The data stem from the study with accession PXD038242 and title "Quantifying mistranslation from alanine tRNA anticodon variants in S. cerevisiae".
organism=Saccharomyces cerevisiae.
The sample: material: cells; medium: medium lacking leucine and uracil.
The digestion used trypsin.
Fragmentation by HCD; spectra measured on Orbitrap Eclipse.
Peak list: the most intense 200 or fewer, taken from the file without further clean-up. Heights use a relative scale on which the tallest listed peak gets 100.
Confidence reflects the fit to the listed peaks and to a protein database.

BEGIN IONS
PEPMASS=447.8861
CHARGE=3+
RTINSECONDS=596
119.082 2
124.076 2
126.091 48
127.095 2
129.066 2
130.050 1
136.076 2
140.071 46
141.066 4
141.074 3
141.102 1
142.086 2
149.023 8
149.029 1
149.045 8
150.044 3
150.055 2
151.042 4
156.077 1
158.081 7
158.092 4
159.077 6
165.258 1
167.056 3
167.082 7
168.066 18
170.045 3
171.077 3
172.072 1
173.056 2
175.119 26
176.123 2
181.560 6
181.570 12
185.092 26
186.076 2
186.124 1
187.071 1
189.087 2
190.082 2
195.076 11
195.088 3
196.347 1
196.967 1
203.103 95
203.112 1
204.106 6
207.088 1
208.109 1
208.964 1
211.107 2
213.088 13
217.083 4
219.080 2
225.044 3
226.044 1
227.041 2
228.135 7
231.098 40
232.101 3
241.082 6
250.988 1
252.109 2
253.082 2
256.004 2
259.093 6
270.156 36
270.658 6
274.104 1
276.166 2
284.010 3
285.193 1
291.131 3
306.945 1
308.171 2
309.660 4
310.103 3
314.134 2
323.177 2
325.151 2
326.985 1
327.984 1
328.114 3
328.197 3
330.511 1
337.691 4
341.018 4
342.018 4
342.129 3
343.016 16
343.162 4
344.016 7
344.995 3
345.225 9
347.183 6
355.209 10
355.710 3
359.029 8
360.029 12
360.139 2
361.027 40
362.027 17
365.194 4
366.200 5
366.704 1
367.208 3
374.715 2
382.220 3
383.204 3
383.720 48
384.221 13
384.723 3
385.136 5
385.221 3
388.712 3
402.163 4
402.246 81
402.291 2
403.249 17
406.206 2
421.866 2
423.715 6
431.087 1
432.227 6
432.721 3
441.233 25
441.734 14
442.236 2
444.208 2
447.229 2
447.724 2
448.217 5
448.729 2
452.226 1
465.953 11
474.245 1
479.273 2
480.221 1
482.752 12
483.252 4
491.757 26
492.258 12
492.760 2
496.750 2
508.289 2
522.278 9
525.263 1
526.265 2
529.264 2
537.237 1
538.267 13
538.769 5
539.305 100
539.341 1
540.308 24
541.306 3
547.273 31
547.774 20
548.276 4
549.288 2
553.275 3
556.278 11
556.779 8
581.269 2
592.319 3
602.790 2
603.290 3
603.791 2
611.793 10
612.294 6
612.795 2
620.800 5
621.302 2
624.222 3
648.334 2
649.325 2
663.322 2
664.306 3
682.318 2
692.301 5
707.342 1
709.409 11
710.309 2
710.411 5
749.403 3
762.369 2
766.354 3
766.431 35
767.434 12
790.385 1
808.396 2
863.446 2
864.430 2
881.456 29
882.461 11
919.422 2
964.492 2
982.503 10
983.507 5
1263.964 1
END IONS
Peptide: TEETDGK[+42.0106]HGK[+42.0106]R
Probability: 90%
Theoretical neutral mass: 1340.6321 Da
Error: +3.3 ppm
Bond coverage: 10 of 10
Protein: Nucleoporin POM152 (POM152, P39685)
Observed mass: 1340.636 Da
Order taken from the database: none
Ions assigned:
y1: 175.12
y2: 345.23
y3: 402.25
y4: 539.31
y4++: 270.16
y5: 709.41
y5++: 355.21
y6: 766.43
y6++: 383.72
y7: 881.46
y7++: 441.23
y8: 982.50
y8++: 491.76
y9++: 556.28
y10++: 620.80
b2: 231.10
b3: 360.14
y1-NH3: 158.09
y2-NH3: 328.20
y4-NH3: 522.28
y6-NH3: 749.40
y7-H2O: 863.45
y7-NH3: 864.43
y7-H2O++: 432.23
y7-NH3++: 432.72
y8-H2O: 964.49
y8-H2O++: 482.75
y9-H2O++: 547.27
y10-H2O++: 611.79
b2-H2O: 213.09
b3-H2O: 342.13
a2: 203.10
int(DG): 173.06
int(TD-CO): 189.09
int(HG): 195.09
int(TD): 217.08
int(GK[+42.0106]): 228.14
int(EE-H2O): 241.08
int(EE): 259.09
int(TDG): 274.10
int(K[+42.0106]H): 308.17
int(DGK[+42.0106]): 343.16
int(GK[+42.0106]H): 365.19
int(TDGK[+42.0106]): 444.21
int(DGK[+42.0106]H): 480.22
imm K(ac)-NH3: 126.09
imm K(ac)-NH3 isotope: 127.10
y1 isotope: 176.12
a2 isotope: 204.11
b2 isotope: 232.10
y4++ isotope: 270.66
y5++ isotope: 355.71
y6++ isotope: 384.22
y6++ 2nd isotope: 384.72
y6++ 3rd isotope: 385.22
y3 isotope: 403.25
y7++ isotope: 441.73
y7++ 2nd isotope: 442.24
y8-H2O++ isotope: 483.25
y8++ isotope: 492.26
y8++ 2nd isotope: 492.76
y4 isotope: 540.31
y4 2nd isotope: 541.31
y9-H2O++ isotope: 547.77
y9-H2O++ 2nd isotope: 548.28
y9++ isotope: 556.78
y10-H2O++ isotope: 612.29
y10-H2O++ 2nd isotope: 612.80
y10++ isotope: 621.30
y5 isotope: 710.41
y6 isotope: 767.43
y7 isotope: 882.46
y8 isotope: 983.51